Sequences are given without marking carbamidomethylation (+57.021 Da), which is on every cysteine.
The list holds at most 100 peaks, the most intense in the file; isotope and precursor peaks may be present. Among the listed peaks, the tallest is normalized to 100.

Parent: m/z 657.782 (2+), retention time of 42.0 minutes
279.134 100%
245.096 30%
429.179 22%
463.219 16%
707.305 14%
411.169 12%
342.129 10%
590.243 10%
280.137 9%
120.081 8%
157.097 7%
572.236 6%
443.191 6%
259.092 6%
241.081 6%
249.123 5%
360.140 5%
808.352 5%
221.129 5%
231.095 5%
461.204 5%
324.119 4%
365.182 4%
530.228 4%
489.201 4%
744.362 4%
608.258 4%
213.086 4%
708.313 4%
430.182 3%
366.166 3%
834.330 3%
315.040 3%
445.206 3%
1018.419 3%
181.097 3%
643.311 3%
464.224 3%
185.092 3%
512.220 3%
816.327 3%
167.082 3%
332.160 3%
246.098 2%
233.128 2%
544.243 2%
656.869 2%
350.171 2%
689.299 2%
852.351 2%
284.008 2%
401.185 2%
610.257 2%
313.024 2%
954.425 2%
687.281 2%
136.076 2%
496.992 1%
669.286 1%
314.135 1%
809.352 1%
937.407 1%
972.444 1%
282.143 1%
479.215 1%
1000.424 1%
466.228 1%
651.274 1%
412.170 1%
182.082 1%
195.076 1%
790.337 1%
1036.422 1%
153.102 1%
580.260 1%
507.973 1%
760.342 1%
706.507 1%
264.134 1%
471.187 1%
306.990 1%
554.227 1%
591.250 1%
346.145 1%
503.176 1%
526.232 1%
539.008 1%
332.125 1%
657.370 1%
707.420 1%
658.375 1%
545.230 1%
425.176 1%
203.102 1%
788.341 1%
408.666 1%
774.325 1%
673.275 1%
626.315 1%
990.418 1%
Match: EETFTPM[Oxidation]PSPY (confident, 99%)
Formula: C59H83N11O21S; Calculated monoisotopic mass: 1313.5486 Da; Bonds covered: 9 of 10; Precursor neutral mass: 1313.549 Da; Residues whose order the peaks leave open: none
Interpreted peaks: 120.081 Imm-F | 136.076 Imm-Y | 157.097 PS-CO internal | 167.082 PS-H2O internal | 182.082 y1 | 185.092 PS internal | 221.129 TF-CO internal | 231.095 a2 | 241.081 b2-H2O | 245.096 PM[Oxidation] internal | 246.098 PM[Oxidation] internal M+1 | 249.123 TF internal | 259.092 b2 | 264.134 PSP-H2O internal | 279.134 y2 | 280.137 y2 M+1 | 282.143 PSP internal | 332.125 M[Oxidation]PS internal | 332.160 TFT-H2O internal | 342.129 b3-H2O | 346.145 TPM[Oxidation] internal | 350.171 TFT internal | 360.140 b3 | 366.166 y3 | 429.179 PM[Oxidation]PS internal | 430.182 PM[Oxidation]PS internal M+1 | 445.206 y4-H2O | 463.219 y4 | 464.224 y4 M+1 | 479.215 ETFT internal | 489.201 b4-H2O | 526.232 PM[Oxidation]PSP internal | 580.260 a5 | 590.243 b5-H2O | 591.250 b5-H2O M+1 | 608.258 b5 | 610.257 y5 | 643.311 y6-CH4SO | 689.299 y6-H2O | 707.305 y6 | 708.313 y6 M+1 | 788.341 b7-CH4SO | 790.337 y7-H2O | 808.352 y7 | 809.352 y7 M+1 | 834.330 b7-H2O | 852.351 b7 | 937.407 y8-H2O | 1018.419 b9-H2O | 1036.422 b9

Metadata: Taxon: Homo sapiens. Tandem mass spectra were obtained by HCD.